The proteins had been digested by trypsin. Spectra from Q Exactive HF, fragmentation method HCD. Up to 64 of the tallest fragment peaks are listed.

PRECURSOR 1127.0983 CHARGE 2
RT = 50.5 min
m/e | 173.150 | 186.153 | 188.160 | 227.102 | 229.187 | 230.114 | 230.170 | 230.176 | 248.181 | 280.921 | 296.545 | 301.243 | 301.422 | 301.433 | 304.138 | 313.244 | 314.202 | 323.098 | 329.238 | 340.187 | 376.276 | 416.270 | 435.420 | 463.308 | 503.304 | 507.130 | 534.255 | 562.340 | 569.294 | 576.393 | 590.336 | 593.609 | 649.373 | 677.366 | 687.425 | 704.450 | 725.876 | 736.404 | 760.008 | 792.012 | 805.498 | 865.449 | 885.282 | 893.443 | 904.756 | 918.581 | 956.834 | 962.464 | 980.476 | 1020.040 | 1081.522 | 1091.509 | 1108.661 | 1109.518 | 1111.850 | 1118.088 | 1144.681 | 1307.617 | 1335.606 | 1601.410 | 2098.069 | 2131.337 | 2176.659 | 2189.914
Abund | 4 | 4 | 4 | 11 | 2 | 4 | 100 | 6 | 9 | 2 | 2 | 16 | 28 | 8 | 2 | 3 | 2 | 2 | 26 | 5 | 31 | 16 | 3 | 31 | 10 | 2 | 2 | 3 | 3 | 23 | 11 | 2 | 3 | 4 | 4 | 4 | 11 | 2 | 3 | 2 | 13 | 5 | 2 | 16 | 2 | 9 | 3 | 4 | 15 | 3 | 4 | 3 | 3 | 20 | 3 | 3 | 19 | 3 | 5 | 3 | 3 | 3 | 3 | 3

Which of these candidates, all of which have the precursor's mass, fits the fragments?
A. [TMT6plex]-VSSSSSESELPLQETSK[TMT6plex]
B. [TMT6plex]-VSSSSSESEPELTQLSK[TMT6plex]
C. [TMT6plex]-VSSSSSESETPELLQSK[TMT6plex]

Pick B, [TMT6plex]-VSSSSSESEPELTQLSK[TMT6plex]. Tally of matched b and y ions: 11 for A, 16 for B and 13 for C.

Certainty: very high, 99%
Peak identities: y1 = 376.276 | y2 = 463.308 | y3 = 576.393 | y4 = 704.450 | y5 = 805.498 | y6 = 918.581 | y8 = 1144.681 | b1 = 329.238 | b2 = 416.270 | b3 = 503.304 | b4 = 590.336 | b5 = 677.366 | b7 = 893.443 | b8 = 980.476 | b9 = 1109.518 | b11 = 1335.606 | y4-NH3 = 687.425 | b8-H2O = 962.464 | b9-H2O = 1091.509 | a1 = 301.243 | a4 = 562.340 | a5 = 649.373 | a7 = 865.449 | a9 = 1081.522 | a11 = 1307.617 | p-H2O++ = 1118.088 | internal EP = 227.102 | internal TQ = 230.114 | internal PEL = 340.187 | internal PELTQ = 569.294 | cleaved tag = 230.170